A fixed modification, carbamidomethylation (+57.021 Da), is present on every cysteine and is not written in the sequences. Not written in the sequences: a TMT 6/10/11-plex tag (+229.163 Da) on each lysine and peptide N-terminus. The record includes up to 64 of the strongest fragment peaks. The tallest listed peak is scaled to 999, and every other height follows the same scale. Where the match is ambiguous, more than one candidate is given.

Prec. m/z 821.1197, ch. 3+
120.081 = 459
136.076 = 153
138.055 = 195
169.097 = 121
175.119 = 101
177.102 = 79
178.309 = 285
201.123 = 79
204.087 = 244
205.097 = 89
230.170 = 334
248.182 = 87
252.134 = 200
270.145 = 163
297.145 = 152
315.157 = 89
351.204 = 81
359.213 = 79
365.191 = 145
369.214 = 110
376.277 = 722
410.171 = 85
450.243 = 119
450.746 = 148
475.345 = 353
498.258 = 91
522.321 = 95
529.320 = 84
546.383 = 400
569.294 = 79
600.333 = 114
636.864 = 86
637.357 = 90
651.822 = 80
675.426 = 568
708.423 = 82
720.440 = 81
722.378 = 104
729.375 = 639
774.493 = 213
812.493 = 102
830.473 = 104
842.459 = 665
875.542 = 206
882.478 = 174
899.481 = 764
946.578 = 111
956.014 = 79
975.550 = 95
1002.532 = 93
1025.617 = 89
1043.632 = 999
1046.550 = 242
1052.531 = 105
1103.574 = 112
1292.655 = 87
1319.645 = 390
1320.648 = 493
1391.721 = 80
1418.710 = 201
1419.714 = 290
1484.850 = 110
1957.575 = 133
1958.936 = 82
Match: AQGNEIGFGSEVPATVEAVK, secure, 99%
Formula: C103[13C]8H179N25[15N]2O35
Monoisotopic mass: 2460.3266 Da
Mass error: +4.3 ppm
Matched intensity: 71%
Bond coverage: 15 of 19
Assignments: [(1043.632, "y8"), (899.481, "b7"), (376.277, "y1"), (842.459, "b6"), (729.375, "b5"), (675.426, "y4"), (1320.648, "b11 isotope"), (120.081, "F immonium"), (546.383, "y3"), (1319.645, "b11"), (475.345, "y2"), (230.170, "intact tag"), (1419.714, "b12 isotope"), (1046.550, "b8"), (774.493, "y5"), (875.542, "y6"), (1418.710, "b12"), (252.134, "int. PAT-H2O"), (270.145, "int. PAT"), (169.097, "int. PA"), (600.333, "b4"), (1103.574, "b9"), (946.578, "y7"), (369.214, "int. VPAT"), (522.321, "y8^2"), (498.258, "int. PATVE"), (1025.617, "y8-H2O"), (205.097, "int. GF"), (569.294, "int. PATVEA"), (177.102, "int. GF-CO"), (201.123, "int. TV")]

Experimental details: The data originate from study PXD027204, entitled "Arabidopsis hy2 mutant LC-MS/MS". The sample was prepared from Arabidopsis thaliana. The sample: strain: Col-4; material: seedlings; genotype: wild type; medium: half-strength Murashige and Skoog, 1% sucrose, agar; fraction: 5. The enzyme used for digestion was trypsin. Data were collected with HCD fragmentation on Orbitrap Fusion Lumos.